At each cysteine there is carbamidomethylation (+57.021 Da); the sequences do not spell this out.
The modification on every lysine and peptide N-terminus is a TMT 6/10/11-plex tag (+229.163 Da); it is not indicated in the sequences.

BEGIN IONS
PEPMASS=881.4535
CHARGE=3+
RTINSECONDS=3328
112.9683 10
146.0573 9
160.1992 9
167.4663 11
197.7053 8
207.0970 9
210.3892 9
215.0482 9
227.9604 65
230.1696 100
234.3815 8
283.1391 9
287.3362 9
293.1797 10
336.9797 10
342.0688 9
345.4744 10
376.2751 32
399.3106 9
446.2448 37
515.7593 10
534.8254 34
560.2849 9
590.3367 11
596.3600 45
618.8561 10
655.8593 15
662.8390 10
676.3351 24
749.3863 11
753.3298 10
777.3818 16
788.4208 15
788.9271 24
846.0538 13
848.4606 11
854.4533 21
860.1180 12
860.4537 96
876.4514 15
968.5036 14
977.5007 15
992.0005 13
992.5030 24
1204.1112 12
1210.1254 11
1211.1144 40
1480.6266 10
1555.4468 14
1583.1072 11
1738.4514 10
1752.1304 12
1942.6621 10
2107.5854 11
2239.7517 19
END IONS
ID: TDTETVTM[Oxidation]YTADKDGYK
Estimated confidence: very high
Modifications: oxidation on M8; Formula: C106[13C]12H187N22[15N]3O40S; Monoisotopic mass: 2641.3401 Da; Bond coverage: 8 of 16; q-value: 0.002; Precursor neutral mass: 2641.339 Da; Residues the ladder does not order: T1-D2, T3-E4, M8-D12, K13-D14, G15-Y16
Fragment annotation: intact tag 230.17, y1 376.28, b2 446.24, y5(2+) 534.83, y3 596.36, y7-H2O(2+) 618.86, b4 676.34, a5 749.39, b5 777.38, a6 848.46, precursor-CH4SO(3+) 860.12, b6 876.45, b7 977.50

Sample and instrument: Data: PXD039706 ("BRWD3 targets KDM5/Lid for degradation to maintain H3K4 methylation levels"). The biological material was derived from Drosophila melanogaster. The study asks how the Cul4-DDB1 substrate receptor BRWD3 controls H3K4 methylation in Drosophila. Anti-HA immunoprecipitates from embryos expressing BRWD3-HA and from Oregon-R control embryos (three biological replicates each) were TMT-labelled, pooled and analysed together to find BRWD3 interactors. Sample conditions: material: embryos; time: 18-24 h after egg laying; extract: anti-HA immunoprecipitation; mixed conditions: BRWD3-HA IP and Oregon-R control IP, 3 replicates each. For digestion, trypsin was used. Instrument: Orbitrap Fusion (fragmentation by HCD).